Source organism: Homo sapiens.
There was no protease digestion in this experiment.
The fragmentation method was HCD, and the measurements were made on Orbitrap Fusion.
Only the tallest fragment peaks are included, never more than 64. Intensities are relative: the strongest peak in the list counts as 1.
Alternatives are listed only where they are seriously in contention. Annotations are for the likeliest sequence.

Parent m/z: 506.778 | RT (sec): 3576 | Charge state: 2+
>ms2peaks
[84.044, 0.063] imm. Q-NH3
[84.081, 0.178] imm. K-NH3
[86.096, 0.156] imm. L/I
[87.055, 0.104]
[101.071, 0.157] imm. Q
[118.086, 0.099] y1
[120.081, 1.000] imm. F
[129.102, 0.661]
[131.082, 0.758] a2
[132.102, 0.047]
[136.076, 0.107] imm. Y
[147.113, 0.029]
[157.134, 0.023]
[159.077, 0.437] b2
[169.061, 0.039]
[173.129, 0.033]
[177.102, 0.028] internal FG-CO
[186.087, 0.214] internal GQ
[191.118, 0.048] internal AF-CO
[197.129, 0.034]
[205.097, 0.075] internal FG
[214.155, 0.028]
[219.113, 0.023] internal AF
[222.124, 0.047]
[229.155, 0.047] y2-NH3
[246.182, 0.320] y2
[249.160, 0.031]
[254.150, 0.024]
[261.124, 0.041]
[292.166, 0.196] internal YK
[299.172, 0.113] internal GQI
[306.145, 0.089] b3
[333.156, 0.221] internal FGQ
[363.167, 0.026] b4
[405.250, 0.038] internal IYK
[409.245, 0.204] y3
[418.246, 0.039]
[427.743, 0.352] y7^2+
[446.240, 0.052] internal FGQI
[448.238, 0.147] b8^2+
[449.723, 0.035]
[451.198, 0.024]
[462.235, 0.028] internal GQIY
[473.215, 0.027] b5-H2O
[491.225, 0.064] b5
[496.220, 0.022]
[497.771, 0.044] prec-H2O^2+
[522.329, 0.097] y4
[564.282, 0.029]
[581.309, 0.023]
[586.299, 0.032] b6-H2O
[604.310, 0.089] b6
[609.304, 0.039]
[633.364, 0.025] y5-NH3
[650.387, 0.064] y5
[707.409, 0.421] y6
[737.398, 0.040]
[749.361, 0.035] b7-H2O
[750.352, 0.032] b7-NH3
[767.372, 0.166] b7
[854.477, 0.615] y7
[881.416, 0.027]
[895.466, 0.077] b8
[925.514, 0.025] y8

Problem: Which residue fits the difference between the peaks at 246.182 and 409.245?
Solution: Gap 163.063: tyrosine (Y), residue mass 163.063.

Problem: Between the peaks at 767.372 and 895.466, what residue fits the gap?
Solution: The separation is 128.094, consistent with lysine (K) at residue mass 128.095.

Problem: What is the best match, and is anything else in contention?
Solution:
#1 SAFGQIYKV [99%]

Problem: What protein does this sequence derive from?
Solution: Spermatid perinuclear RNA-binding protein (STRBP, Q96SI9), residues 317 to 325.